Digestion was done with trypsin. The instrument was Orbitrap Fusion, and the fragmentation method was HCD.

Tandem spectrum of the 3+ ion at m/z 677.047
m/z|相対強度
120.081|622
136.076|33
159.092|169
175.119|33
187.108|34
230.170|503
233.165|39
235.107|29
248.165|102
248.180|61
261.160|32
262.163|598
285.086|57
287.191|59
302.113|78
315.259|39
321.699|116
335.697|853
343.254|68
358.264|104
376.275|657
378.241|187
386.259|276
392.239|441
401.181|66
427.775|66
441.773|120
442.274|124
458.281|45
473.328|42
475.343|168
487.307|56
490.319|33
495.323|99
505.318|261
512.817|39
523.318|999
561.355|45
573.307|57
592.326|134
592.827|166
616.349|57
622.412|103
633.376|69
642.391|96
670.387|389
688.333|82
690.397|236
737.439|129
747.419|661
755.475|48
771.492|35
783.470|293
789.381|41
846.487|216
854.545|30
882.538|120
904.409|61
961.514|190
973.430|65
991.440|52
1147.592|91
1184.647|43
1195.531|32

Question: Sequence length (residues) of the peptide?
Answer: Length: 14 residues.

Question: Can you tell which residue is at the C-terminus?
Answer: Lysine (K).

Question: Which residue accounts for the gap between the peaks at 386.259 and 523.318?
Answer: With a residue mass of 137.059, histidine (H) matches the gap of 137.059.

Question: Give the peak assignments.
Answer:
- 376.275: y1
- 505.318: y2
- 633.376: y3
- 690.397: y4
- 747.419: y5
- 846.487: y6
- 961.514: y7
- 1147.592: y8
- 287.191: b1
- 386.259: b2
- 523.318: b3
- 262.163: b3++
- 670.387: b4
- 335.697: b4++
- 783.470: b5
- 392.239: b5++
- 882.538: b6
- 441.773: b6++
- 592.326: b8++
- 487.307: y2-H2O
- 616.349: y3-NH3
- 358.264: a2
- 495.323: a3
- 642.391: a4
- 755.475: a5
- 854.545: a6
- 233.165: int. FL-CO
- 261.160: int. FL
- 302.113: int. WD
- 401.181: int. VWD
- 120.081: Imm-F
- 159.092: Imm-W
- 230.170: intact tag
- 442.274: b6++ iso1
- 592.827: b8++ iso1

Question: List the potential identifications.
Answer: (tmt)-GVHFLVWDVGGQEK(tmt), probability 0.99
Likely also present: (tmt)-IDDDTDSFGVDFVK(tmt) (3+, m/z 677.68): b2 458.281, y2 475.343, b3 573.307, y3 622.412, b4 688.333, y4 737.439, b5 789.381, b6 904.409, b7 991.440, b9 1195.531